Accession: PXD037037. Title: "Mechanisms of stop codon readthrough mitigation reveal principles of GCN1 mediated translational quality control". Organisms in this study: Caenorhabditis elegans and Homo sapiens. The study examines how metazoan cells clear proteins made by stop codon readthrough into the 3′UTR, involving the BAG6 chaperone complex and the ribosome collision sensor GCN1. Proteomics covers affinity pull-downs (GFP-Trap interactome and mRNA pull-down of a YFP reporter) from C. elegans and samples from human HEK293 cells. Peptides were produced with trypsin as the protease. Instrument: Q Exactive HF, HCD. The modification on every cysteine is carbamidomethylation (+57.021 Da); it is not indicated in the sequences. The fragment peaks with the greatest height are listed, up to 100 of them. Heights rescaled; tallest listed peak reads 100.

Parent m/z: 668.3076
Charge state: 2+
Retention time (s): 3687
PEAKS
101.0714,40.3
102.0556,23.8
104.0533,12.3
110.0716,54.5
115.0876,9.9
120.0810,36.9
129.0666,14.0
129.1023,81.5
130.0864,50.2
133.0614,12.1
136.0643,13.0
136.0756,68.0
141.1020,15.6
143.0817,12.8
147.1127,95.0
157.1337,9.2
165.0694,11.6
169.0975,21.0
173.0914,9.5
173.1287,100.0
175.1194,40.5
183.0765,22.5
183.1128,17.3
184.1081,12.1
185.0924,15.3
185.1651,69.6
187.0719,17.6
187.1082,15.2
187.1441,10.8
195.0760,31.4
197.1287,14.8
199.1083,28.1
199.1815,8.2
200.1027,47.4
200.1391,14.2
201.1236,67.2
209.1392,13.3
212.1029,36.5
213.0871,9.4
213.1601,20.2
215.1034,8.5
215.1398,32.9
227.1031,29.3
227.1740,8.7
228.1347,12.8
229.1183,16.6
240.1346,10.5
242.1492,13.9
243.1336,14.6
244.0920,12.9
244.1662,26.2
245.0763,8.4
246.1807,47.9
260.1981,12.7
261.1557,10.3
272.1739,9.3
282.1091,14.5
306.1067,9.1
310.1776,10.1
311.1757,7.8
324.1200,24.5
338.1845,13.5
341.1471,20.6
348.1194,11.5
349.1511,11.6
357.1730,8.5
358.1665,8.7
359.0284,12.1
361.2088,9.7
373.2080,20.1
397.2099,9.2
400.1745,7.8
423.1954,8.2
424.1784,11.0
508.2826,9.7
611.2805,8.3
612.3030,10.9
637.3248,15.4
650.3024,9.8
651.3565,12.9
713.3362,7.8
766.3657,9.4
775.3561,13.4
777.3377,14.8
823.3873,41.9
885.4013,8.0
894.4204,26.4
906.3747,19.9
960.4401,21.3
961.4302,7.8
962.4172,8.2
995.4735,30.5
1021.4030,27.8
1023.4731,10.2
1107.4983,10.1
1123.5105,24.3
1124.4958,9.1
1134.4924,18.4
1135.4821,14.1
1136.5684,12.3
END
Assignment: NPETAGEEFDVK
Posterior probability: 99%
Modified residues: none; Error: +1.2 ppm; Protein: Alpha/beta hydrolase fold-3 domain-containing protein (afmd-2, O62460); Residues: 18-29; Observed mass: 1334.601 Da; Residues the ladder does not order: none
Peak identities: y1 +K 147.1127, y2 +V 246.1807, y3 +D 361.2088, y4 +F 508.2826, y5 +E 637.3248, y6 +E 766.3657, y7 +G 823.3873, y8 +A 894.4204, y9 +T 995.4735, y10 +E 1124.4958, y11++ +P 611.2805, b2 +NP 212.1029, b3 +E 341.1471, y1-H2O 129.1023, y1-NH3 130.0864, y10-NH3 1107.4983, b2-NH3 195.0760, b3-NH3 324.1200, b4-H2O 424.1784, a2 184.1081, imm. E 102.0556, imm. F 120.0810